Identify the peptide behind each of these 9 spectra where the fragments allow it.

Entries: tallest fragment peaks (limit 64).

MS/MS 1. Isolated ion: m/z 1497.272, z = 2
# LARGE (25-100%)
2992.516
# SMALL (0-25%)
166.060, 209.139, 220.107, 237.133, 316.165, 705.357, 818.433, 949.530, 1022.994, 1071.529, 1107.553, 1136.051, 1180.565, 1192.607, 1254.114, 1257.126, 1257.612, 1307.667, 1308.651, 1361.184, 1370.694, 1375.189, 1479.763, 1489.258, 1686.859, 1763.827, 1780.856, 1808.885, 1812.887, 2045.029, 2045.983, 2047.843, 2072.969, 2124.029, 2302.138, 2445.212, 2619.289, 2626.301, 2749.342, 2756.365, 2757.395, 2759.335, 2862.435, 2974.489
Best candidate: VHPTLGSGTAETRPPENTQAPAFFLELL (0.90)
Elemental formula: C135H209N35O42
Theoretical neutral mass: 2992.5294 Da
Cleavage: one end was not made by the enzyme
Residues the ladder does not order: V1-H2, P3-S7, G8-R13, P14-A20, A22-F23, L25-E26
Peak labels:
- 2757.395: y26
- 2749.342: b26
- 2862.435: b27
- 237.133: b2
- 2045.029: b20
- 1375.189: b26²⁺
- 949.530: y8
- 1254.114: b24²⁺
- 2124.029: b21-H2O
- 705.357: int(PAFFLE)
- 1307.667: b13
- 1686.859: y15
- 1022.994: b20²⁺
- 1071.529: b21²⁺
- 1180.565: b23²⁺
- 2302.138: y21
- 1370.694: y26-NH3²⁺
- 316.165: int(PAF)
- 209.139: a2

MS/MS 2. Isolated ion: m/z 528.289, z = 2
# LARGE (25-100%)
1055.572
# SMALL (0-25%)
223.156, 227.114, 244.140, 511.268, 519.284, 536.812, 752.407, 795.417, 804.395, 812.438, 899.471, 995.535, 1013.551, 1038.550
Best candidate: RSRPETGRP (0.70) / something unlisted (0.30)
Peak labels:
- 1055.572: precursor
- 899.471: y8
- 519.284: precursor-H2O²⁺
- 812.438: y7
- 227.114: b2-NH3
- 244.140: b2
- 795.417: y7-NH3

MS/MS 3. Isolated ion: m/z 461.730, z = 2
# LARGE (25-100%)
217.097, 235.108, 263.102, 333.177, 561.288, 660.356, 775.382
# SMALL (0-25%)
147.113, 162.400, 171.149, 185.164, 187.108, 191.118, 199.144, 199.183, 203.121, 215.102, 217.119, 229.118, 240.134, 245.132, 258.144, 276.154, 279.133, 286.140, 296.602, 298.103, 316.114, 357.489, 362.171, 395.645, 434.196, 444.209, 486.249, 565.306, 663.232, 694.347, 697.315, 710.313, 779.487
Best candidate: FDVVEGEK (0.99)
Elemental formula: C41H63N9O15
Theoretical neutral mass: 921.4444 Da
Cleavage: one end was not made by the enzyme
Residues the ladder does not order: V4-E5
Peak labels:
- 775.382: y7
- 660.356: y6
- 561.288: y5
- 333.177: y3
- 235.108: a2
- 263.102: b2
- 444.209: y4-H2O
- 147.113: y1
- 286.140: int(VEG)
- 171.149: int(VV-CO)
- 187.108: int(DV-CO)
- 229.118: int(VE)
- 316.114: int(EGE)
- 298.103: int(EGE-H2O)
- 258.144: y2-H2O
- 362.171: b3
- 199.144: int(VV)
- 276.154: y2
- 215.102: int(DV)

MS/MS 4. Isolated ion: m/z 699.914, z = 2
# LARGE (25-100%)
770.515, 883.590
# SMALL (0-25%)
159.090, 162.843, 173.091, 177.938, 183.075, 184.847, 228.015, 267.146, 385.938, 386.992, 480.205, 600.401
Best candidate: EAESVLAVVAAVLK (0.60) / something unlisted (0.40)
Peak labels:
- 883.590: y9
- 770.515: y8
- 600.401: y6
- 183.075: b2-H2O
- 173.091: a2

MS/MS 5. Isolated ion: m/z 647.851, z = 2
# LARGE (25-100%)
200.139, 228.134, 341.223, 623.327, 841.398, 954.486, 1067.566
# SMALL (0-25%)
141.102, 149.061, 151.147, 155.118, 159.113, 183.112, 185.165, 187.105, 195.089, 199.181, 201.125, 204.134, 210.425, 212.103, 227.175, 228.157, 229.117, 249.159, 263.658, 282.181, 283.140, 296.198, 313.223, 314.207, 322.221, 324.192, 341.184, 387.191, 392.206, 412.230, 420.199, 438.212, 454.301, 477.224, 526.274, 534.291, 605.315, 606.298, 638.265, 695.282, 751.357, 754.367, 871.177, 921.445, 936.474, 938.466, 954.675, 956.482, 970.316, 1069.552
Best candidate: NILISMPNAHGK (0.99)
Elemental formula: C56H95N17O16S
Theoretical neutral mass: 1293.6863 Da
Cleavage: one end was not made by the enzyme
Residues the ladder does not order: N1-I2, A9-H10, G11-K12
Peak labels:
- 200.139: a2
- 841.398: y8
- 954.486: y9
- 623.327: y6
- 228.134: b2
- 1067.566: y10
- 341.223: b3
- 754.367: y7
- 183.112: int(IS-H2O)
- 199.181: int(IL-CO)
- 420.199: int(PNAH)
- 412.230: y4
- 227.175: int(IL)
- 313.223: a3
- 296.198: int(LIS-H2O)
- 936.474: y9-H2O
- 212.103: int(PN)
- 314.207: int(LIS)
- 283.140: int(PNA)
- 195.089: int(HG)
- 454.301: b4
- 204.134: y2
- 526.274: y5
- 477.224: int(PNAHG)
- 606.298: y6-NH3
- 534.291: y10²⁺
- 201.125: int(IS)
- 324.192: b3-NH3
- 187.105: y2-NH3

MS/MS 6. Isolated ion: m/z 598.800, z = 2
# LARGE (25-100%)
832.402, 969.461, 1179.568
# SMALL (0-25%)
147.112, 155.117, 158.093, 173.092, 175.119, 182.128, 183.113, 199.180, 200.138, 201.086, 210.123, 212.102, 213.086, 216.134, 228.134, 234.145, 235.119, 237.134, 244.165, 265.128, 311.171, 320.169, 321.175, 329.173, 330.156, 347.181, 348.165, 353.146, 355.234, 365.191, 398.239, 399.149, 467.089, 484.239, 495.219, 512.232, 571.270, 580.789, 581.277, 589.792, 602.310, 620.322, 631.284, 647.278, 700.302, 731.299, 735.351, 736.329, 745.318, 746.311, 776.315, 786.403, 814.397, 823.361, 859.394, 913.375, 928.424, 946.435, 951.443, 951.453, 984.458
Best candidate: QVHPDT[+27.9949]GISSK (0.90)
Elemental formula: C50H81N15O19
Theoretical neutral mass: 1195.5833 Da
Residues the ladder does not order: Q1-V2, T6-I8
Peak labels:
- 832.402: y8
- 969.461: y9
- 589.792: precursor-H2O²⁺
- 365.191: b3
- 348.165: b3-NH3
- 321.175: y3
- 347.181: b3-H2O
- 210.123: b2-H2O
- 951.453: y9-H2O
- 147.112: y1
- 200.138: a2
- 602.310: y6-H2O
- 234.145: y2
- 399.149: int(PDT[+27.9949]G)
- 735.351: y7
- 814.397: y8-H2O
- 746.311: b7-NH3
- 237.134: int(VH)
- 512.232: int(PDT[+27.9949]GI)
- 620.322: y6
- 859.394: b8-NH3
- 235.119: int(HP)
- 228.134: b2
- 745.318: b7-H2O
- 213.086: int(PD)
- 946.435: b9-NH3
- 216.134: y2-H2O

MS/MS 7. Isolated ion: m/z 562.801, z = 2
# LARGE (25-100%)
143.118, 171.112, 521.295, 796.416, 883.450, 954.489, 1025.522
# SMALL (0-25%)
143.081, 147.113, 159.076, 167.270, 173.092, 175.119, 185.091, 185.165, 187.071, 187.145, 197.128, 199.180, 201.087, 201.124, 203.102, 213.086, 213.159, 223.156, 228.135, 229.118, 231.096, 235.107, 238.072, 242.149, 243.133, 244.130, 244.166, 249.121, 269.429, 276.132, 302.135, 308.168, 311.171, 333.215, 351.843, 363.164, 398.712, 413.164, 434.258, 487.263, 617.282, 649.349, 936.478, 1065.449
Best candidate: VAASFQSTSVK (0.99)
Elemental formula: C49H81N13O17
Theoretical neutral mass: 1123.5873 Da
Cleavage: one end was not made by the enzyme
Residues the ladder does not order: S9-V10
Peak labels:
- 954.489: y9
- 883.450: y8
- 171.112: b2
- 1025.522: y10
- 796.416: y7
- 143.118: a2
- 521.295: y5
- 649.349: y6
- 434.258: y4
- 147.113: y1
- 333.215: y3
- 936.478: y9-H2O
- 363.164: int(SFQ)
- 398.712: y7²⁺
- 235.107: int(SF)
- 311.171: b4-H2O
- 242.149: b3
- 276.132: int(FQ)
- 143.081: int(AA)
- 159.076: int(AS)

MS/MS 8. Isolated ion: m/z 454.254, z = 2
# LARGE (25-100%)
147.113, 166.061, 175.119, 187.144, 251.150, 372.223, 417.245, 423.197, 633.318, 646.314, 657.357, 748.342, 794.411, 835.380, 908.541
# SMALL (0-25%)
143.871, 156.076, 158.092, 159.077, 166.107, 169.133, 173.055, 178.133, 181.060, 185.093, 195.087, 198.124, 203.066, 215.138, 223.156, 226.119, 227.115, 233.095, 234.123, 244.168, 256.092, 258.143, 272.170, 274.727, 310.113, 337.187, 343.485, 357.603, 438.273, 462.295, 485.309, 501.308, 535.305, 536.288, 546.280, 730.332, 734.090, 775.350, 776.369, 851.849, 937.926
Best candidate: LHGDIPQK (0.98)
Elemental formula: C40H66N12O12
Theoretical neutral mass: 906.4923 Da
Cleavage: one end was not made by the enzyme
Residues the ladder does not order: G3-D4, P6-Q7
Peak labels:
- 794.411: y7
- 251.150: b2
- 657.357: y6
- 423.197: b4
- 372.223: y3
- 147.113: y1
- 536.288: b5
- 485.309: y4
- 223.156: a2
- 310.113: int(HGD)
- 258.143: y2-NH3

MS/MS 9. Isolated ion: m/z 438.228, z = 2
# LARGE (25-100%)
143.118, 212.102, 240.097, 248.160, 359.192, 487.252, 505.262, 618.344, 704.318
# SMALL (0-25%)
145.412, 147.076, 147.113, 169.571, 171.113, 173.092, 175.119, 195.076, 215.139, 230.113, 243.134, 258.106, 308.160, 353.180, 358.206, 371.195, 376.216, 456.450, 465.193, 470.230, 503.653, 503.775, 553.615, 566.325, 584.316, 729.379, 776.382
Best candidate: EQLEQTK (0.99)
Elemental formula: C36H62N10O15
Theoretical neutral mass: 874.4396 Da
Cleavage: one end was not made by the enzyme
Residues the ladder does not order: E1-Q2
Peak labels:
- 618.344: y5
- 505.262: y4
- 240.097: b2-H2O
- 359.192: y3-NH3
- 248.160: y2
- 487.252: y4-H2O
- 358.206: y3-H2O
- 147.113: y1
- 376.216: y3
- 243.134: int(LE)
- 729.379: y6-NH3
- 353.180: b3-H2O
- 215.139: int(LE-CO)
- 258.106: b2
- 371.195: b3
- 230.113: a2

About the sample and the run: Derived from Homo sapiens. Affinity purification mass spectrometry in LS174T colon epithelial cells compared interaction partners of FLAG-tagged IRE1beta and IRE1alpha against empty-vector control cells. Transgene expression was induced with doxycycline, with three pulldown repeats per condition. The digesting enzyme was trypsin. Instrument for these spectra: Q Exactive. Processing: isotope clusters collapsed and converted to charge 1; other peaks left as measured.